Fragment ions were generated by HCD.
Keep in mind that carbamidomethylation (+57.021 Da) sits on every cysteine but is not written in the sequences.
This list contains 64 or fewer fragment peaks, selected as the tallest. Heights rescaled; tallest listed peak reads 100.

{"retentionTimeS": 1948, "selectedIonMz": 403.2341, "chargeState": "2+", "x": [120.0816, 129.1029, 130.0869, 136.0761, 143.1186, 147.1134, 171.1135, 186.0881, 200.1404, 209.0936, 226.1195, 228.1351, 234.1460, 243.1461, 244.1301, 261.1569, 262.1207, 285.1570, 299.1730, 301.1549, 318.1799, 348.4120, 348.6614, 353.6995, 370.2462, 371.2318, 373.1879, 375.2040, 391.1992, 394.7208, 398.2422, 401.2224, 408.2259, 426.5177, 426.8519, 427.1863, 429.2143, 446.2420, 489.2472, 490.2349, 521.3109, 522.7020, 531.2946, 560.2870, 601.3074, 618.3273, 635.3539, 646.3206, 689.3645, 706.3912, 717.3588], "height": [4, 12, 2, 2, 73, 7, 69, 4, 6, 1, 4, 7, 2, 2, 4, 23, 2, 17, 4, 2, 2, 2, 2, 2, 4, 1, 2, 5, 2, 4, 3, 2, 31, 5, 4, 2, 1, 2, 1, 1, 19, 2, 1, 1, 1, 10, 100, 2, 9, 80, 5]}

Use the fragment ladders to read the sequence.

The precursor, m/z 403.2341 with charge state 2+, has neutral mass 804.454 Da.

y series from the C-terminal end, starting value H2O + H+ (19.018):
y1 147.1134: +128.0956 = K
y2 261.1569: +114.0435 = N
y3 408.2259: +147.0690 = F
y4 521.3109: +113.0850 = L/I
y5 635.3539: +114.0430 = N
y6 706.3912: +71.0373 = A
Last y ion to whole peptide (MH+): 99.07 = V

Here is the b series, read from the N-terminus and starting from a proton (1.007):
b2 171.1135: +170.1062 = possibly A + V, or G + L/I (order not shown)
b3 285.1570: +114.0435 = N
b4 398.2422: +113.0852 = L/I
End of the b ladder to MH+ - H2O: 389.21 = a stretch of undetermined residues

The spectrum matches VANLFNK, whose calculated mass is 804.449 Da. The mass differences alone cannot distinguish L from I.

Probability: 99%
Fragment matches:
147.1134	y1
261.1569	y2
408.2259	y3
521.3109	y4
635.3539	y5
318.1799	y5(2+)
706.3912	y6
353.6995	y6(2+)
171.1135	b2
285.1570	b3
398.2422	b4
129.1029	y1-H2O
130.0869	y1-NH3
243.1461	y2-H2O
244.1301	y2-NH3
391.1992	y3-NH3
618.3273	y5-NH3
689.3645	y6-NH3
143.1186	a2
370.2462	a4
394.7208	precursor-NH3(2+)
186.0881	internal AN
200.1404	internal NL-CO
228.1351	internal NL
262.1207	internal FN
299.1730	internal ANL
375.2040	internal NLF
446.2420	internal ANLF
489.2472	internal NLFN
120.0816	imm(F)